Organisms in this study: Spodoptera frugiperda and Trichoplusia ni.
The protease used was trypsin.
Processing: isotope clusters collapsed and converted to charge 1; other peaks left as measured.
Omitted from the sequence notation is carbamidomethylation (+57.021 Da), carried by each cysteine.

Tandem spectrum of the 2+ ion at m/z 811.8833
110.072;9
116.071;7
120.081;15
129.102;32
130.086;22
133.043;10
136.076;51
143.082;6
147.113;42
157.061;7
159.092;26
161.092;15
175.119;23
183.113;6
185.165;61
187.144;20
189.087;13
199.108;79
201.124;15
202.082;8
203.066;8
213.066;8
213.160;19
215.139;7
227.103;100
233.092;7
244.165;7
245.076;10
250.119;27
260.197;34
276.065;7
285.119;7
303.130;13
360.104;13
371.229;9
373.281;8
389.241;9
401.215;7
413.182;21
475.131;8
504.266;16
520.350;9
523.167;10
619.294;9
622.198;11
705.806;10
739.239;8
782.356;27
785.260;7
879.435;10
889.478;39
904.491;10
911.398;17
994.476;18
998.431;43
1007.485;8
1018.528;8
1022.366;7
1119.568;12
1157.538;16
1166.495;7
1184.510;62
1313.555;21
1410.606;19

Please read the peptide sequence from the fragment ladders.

A precursor at m/z 811.8833 with charge 2+ means a neutral mass of 1621.752 Da.

y ions: C-terminus first, starting mass water plus a proton (19.018):
y1 147.113: +128.095 = K
y2 260.197: +113.084 = L/I
y3 389.241: +129.044 = E
y4 504.266: +115.025 = D
y5 619.294: +115.028 = D
y6 782.356: +163.062 = Y
y7 911.398: +129.042 = E
y8 998.431: +87.033 = S
y9 1184.510: +186.079 = W
y10 1313.555: +129.045 = E
y11 1410.606: +97.051 = P
Remaining mass between the last y ion and MH+: 212.15 = a gap (could be L/I + V, in either order)

Partial sequence: <gap 212.15>PEWSEYDDELK. L = Leu or Ile.

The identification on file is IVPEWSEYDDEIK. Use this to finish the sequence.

Gap 212.15 -> IV (212.152)
The whole peptide comes to 1621.751 Da, against 1621.752 measured.

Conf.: 0.99
Fragment ions:
  227.103 internal PE
  199.108 internal PE-CO
  1184.510 y(9)
  185.165 a(2)
  136.076 imm(Y)
  998.431 y(8)
  147.113 y(1)
  260.197 y(2)
  129.102 y(1)-H2O
  782.356 y(6)
  159.092 imm(W)
  130.086 y(1)-NH3
  1313.555 y(10)
  413.182 internal PEW
  1410.606 y(11)
  213.160 b(2)
  911.398 y(7)
  504.266 y(4)
  360.104 internal DDE
  245.076 internal DE
  523.167 internal EYDD
  705.806 y(11)^2
  389.241 y(3)
  619.294 y(5)
  371.229 y(3)-H2O
  1166.495 y(9)-H2O